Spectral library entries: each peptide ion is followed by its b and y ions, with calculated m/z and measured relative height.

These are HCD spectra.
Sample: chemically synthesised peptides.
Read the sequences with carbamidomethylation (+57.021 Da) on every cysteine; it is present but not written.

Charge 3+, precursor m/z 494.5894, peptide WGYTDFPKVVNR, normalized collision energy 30
175.119 , 0.05 <y(1)>
244.108 , 0.07 <b(2)>
289.162 , 0.04 <y(2)>
308.200 , 0.06 <y(5)^2>
356.727 , 0.30 <y(6)^2>
388.230 , 0.17 <y(3)>
430.261 , 0.30 <y(7)^2>
487.299 , 0.30 <y(4)>
487.775 , 0.10 <y(8)^2>
538.298 , 0.44 <y(9)^2>
615.394 , 0.19 <y(5)>
619.830 , 0.27 <y(10)^2>
648.341 , 1.00 <y(11)^2>
712.446 , 0.57 <y(6)>
859.515 , 0.10 <y(7)>
974.542 , 0.10 <y(8)>
1075.589 , 0.06 <y(9)>

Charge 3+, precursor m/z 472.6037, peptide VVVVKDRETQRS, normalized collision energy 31
199.144 , 0.14 <b(2)>
298.213 , 0.02 <b(3)>
388.704 , 0.04 <y(6)^2>
446.218 , 0.02 <y(7)^2>
510.265 , 0.12 <y(8)^2>
559.799 , 0.30 <y(9)^2>
609.333 , 1.00 <y(10)^2>
658.868 , 0.20 <y(11)^2>

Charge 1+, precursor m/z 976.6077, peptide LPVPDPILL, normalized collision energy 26
211.144 , 0.07 <b(2)>
245.186 , 0.02 <y(2)>
310.213 , 0.08 <b(3)>
407.265 , 0.03 <b(4)>
455.323 , 0.24 <y(4)>
522.292 , 0.41 <b(5)>
619.345 , 0.03 <b(6)>
667.403 , 1.00 <y(6)>
732.429 , 0.23 <b(7)>
766.471 , 0.07 <y(7)>
845.513 , 0.26 <b(8)>
863.524 , 0.08 <y(8)>

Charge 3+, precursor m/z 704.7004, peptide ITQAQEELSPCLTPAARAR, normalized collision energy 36
175.119 , 0.18 <y(1)>
215.139 , 0.12 <b(2)>
246.156 , 0.05 <y(2)>
321.196 , 0.06 <y(6)^2>
343.198 , 0.06 <b(3)>
371.720 , 0.02 <y(7)^2>
414.235 , 0.05 <b(4)>
428.262 , 0.01 <y(8)^2>
556.803 , 0.59 <y(10)^2>
600.319 , 0.47 <y(11)^2>
641.384 , 0.18 <y(6)>
656.861 , 0.52 <y(12)^2>
721.383 , 0.53 <y(13)^2>
742.432 , 0.09 <y(7)>
785.904 , 0.69 <y(14)^2>
849.933 , 0.54 <y(15)^2>
855.516 , 0.02 <y(8)>
885.452 , 1.00 <y(16)^2>
949.481 , 0.30 <y(17)^2>
1000.005 , 0.18 <y(18)^2>
1000.495 , 0.22 <b(9)>
1112.599 , 0.13 <y(10)>
1199.631 , 0.06 <y(11)>

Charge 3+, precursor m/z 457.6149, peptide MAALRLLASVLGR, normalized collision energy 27
175.119 , 0.03 <y(1)>
203.085 , 0.10 <b(2)>
232.140 , 0.03 <y(2)>
274.122 , 0.02 <b(3)>
328.699 , 0.01 <b(6)^2>
345.224 , 0.11 <y(3)>
385.241 , 0.01 <b(7)^2>
444.293 , 0.04 <y(4)>
492.819 , 0.02 <y(9)^2>
531.325 , 0.10 <y(5)>
549.361 , 0.09 <y(10)^2>
584.880 , 0.78 <y(11)^2>
602.362 , 0.10 <y(6)>
620.398 , 1.00 <y(12)^2>
656.391 , 0.03 <b(6)>
715.446 , 0.02 <y(7)>
769.475 , 0.02 <b(7)>
840.512 , 0.02 <b(8)>
927.544 , 0.02 <b(9)>

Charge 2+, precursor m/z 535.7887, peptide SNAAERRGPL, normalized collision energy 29
202.082 , 0.27 <b(2)>
229.155 , 0.09 <y(2)>
273.119 , 0.19 <b(3)>
286.176 , 0.05 <y(3)>
299.693 , 1.00 <y(5)^2>
344.156 , 0.06 <b(4)>
364.214 , 0.01 <y(6)^2>
393.204 , 0.21 <b(7)^2>
399.733 , 0.02 <y(7)^2>
421.715 , 0.14 <b(8)^2>
435.251 , 0.08 <y(8)^2>
442.277 , 0.05 <y(4)>
470.241 , 0.07 <b(9)^2>
473.199 , 0.12 <b(5)>
598.378 , 0.17 <y(5)>
629.300 , 0.03 <b(6)>

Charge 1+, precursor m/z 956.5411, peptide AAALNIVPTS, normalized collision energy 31
143.081 , 0.05 <b(2)>
207.098 , 0.04 <y(2)>
214.119 , 0.36 <b(3)>
304.150 , 0.45 <y(3)>
327.203 , 0.54 <b(4)>
403.219 , 0.20 <y(4)>
441.246 , 0.87 <b(5)>
554.330 , 1.00 <b(6)>
653.398 , 0.34 <b(7)>

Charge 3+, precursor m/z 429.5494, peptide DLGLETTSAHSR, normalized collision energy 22
229.118 , 0.14 <b(2)>
262.151 , 0.02 <y(2)>
286.140 , 0.06 <b(3)>
329.667 , 0.01 <y(6)^2>
380.191 , 0.07 <y(7)^2>
399.210 , 0.03 <y(3)>
444.712 , 0.18 <y(8)^2>
470.247 , 0.03 <y(4)>
501.254 , 0.08 <y(9)^2>
529.765 , 1.00 <y(10)^2>
557.279 , 0.06 <y(5)>
658.327 , 0.06 <y(6)>
759.374 , 0.06 <y(7)>
888.431 , 0.03 <b(9)>

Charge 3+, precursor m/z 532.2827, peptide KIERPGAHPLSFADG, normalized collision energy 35
191.066 , 0.67 <y(2)>
242.186 , 0.02 <b(2)>
262.103 , 0.05 <y(3)>
445.254 , 1.00 <b(8)^2>
493.780 , 0.29 <b(9)^2>
527.330 , 0.06 <b(4)>
550.322 , 0.48 <b(10)^2>
593.838 , 0.63 <b(11)^2>
667.372 , 0.32 <b(12)^2>
702.891 , 0.24 <b(13)^2>
752.441 , 0.07 <b(7)>
760.404 , 0.08 <b(14)^2>
889.500 , 0.59 <b(8)>

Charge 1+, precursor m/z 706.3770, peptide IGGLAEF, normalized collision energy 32
166.086 , 0.15 <y(1)>
171.113 , 0.13 <b(2)>
228.134 , 1.00 <b(3)>
295.129 , 0.08 <y(2)>
341.218 , 0.17 <b(4)>
366.166 , 0.04 <y(3)>
412.255 , 0.08 <b(5)>
541.298 , 0.09 <b(6)>

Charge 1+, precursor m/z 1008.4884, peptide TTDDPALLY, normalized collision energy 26
203.103 , 0.02 <b(2)>
408.249 , 0.01 <y(3)>
433.157 , 0.15 <b(4)>
530.209 , 0.05 <b(5)>
576.339 , 0.32 <y(5)>
601.246 , 0.39 <b(6)>
691.366 , 0.02 <y(6)>
714.330 , 1.00 <b(7)>
827.415 , 0.73 <b(8)>

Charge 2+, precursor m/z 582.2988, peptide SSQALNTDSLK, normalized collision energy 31
147.113 , 0.12 <y(1)>
175.071 , 0.20 <b(2)>
260.197 , 0.05 <y(2)>
303.130 , 0.20 <b(3)>
347.229 , 0.19 <y(3)>
374.167 , 0.31 <b(4)>
395.719 , 0.03 <y(7)^2>
462.256 , 0.12 <y(4)>
487.251 , 0.05 <b(5)>
495.267 , 0.05 <y(9)^2>
538.783 , 0.02 <y(10)^2>
563.304 , 0.25 <y(5)>
677.346 , 0.70 <y(6)>
790.430 , 0.76 <y(7)>
861.468 , 1.00 <y(8)>
989.526 , 0.13 <y(9)>

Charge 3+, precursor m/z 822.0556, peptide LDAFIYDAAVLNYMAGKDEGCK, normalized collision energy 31
147.113 , 0.09 <y(1)>
229.118 , 0.95 <b(2)>
300.155 , 1.00 <b(3)>
307.143 , 0.05 <y(2)>
364.165 , 0.13 <y(3)>
447.224 , 0.43 <b(4)>
493.208 , 0.16 <y(4)>
498.218 , 0.03 <y(9)^2>
560.308 , 0.08 <b(5)>
579.750 , 0.03 <y(10)^2>
608.234 , 0.15 <y(5)>
636.771 , 0.07 <y(11)^2>
693.313 , 0.17 <y(12)^2>
723.371 , 0.01 <b(6)>
736.329 , 0.06 <y(6)>
742.847 , 0.14 <y(13)^2>
778.366 , 0.18 <y(14)^2>
793.351 , 0.25 <y(7)>
813.884 , 0.19 <y(15)^2>
838.398 , 0.01 <b(7)>
864.388 , 0.31 <y(8)>
871.398 , 0.27 <y(16)^2>
952.930 , 0.67 <y(17)^2>
980.472 , 0.01 <b(9)>
986.480 , 0.01 <b(18)^2>
995.428 , 0.30 <y(9)>
1009.471 , 0.28 <y(18)^2>
1079.541 , 0.02 <b(10)>
1083.006 , 0.10 <y(19)^2>
1118.524 , 0.09 <y(20)^2>
1158.492 , 0.22 <y(10)>
1176.038 , 0.04 <y(21)^2>
1272.535 , 0.39 <y(11)>
1385.619 , 0.40 <y(12)>
1484.687 , 0.12 <y(13)>
1555.724 , 0.05 <y(14)>
1626.761 , 0.03 <y(15)>
1741.788 , 0.02 <y(16)>

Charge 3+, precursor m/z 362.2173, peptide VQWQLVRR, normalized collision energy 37
175.119 , 1.00 <y(1)>
215.648 , 0.03 <y(3)^2>
228.134 , 0.07 <b(2)>
272.190 , 0.08 <y(4)^2>
331.220 , 0.04 <y(2)>
336.219 , 0.19 <y(5)^2>
429.259 , 0.34 <y(6)^2>
430.288 , 0.07 <y(3)>
493.288 , 0.12 <y(7)^2>
543.373 , 0.12 <y(4)>
671.431 , 0.10 <y(5)>
857.510 , 0.02 <y(6)>